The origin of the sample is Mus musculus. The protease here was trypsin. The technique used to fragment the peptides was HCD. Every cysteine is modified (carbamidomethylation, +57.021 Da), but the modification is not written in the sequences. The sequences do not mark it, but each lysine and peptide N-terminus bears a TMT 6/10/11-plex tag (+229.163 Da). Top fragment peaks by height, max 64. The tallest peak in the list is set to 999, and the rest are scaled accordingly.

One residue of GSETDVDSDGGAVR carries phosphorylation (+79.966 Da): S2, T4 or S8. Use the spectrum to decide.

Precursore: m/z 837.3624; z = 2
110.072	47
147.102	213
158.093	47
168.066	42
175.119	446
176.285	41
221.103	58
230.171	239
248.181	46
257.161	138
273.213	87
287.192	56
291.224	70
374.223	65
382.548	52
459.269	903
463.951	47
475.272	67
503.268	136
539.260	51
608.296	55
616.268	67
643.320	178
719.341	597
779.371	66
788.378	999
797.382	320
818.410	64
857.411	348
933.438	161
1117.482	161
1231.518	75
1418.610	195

With the modification at S8, the peptide reads GSETDVDS[Phospho]DGGAVR. b5 at 719.341, b6 at 818.410 and b7 at 933.438: consistent with S8, not with T4. A modification at S8 accounts for b3 at 503.268, b5 at 719.341 and b7 at 933.438, whereas one at S2 does not.

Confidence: 0.99
Peaks accounted for: 788.378: p-H3PO4^2, 459.269: y5, 719.341: b5, 175.119: y1, 857.411: y9-H3PO4, 230.171: intact tag, 643.320: y7-H3PO4, 933.438: b7, 1117.482: b9-H3PO4, 257.161: y2-NH3, 503.268: b3, 475.272: a3, 374.223: b2, 818.410: b6, 287.192: b1, 158.093: y1-NH3